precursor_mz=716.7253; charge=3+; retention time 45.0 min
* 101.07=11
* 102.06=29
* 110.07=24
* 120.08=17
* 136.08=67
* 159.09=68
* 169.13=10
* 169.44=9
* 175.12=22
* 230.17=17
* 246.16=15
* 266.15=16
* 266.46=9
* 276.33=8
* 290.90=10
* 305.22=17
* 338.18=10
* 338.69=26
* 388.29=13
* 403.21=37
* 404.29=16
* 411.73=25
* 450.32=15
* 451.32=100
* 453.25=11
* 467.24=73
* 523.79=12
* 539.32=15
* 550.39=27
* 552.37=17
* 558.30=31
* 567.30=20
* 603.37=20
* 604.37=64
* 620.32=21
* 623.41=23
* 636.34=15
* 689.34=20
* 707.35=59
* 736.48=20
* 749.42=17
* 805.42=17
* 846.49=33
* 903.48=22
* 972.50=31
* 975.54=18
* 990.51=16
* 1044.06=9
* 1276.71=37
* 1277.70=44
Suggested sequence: [TMTpro]-EGESPVSYAGMLATK[TMTpro]
Chance of being right: 99%
Alternative assignments: nothing close
Calculated monoisotopic mass: 2147.1430 Da | Error: +5.2 ppm | Explained intensity: 33% | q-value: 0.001 | Protein match: Thioredoxin domain-containing protein 16 (Txndc16, Q7TN22) | Position in protein: 473-487 | Protein's organism: Mus musculus | Order not fixed by the main ion series: E1-E3, P5-V6, Y8-M11
Interpreted peaks:
mz,ion
451.32,y1
552.37,y2
623.41,y3
736.48,y4
620.32,b3
707.35,b4
903.48,b6
990.51,b7
689.34,b4-H2O
972.50,b7-H2O
102.06,imm(E)
136.08,imm(Y)

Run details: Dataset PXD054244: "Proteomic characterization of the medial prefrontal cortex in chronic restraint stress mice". The sample was prepared from Mus musculus. The sample: material: medial prefrontal cortex. Digestion protease: trypsin. The instrument used was Orbitrap Fusion Lumos.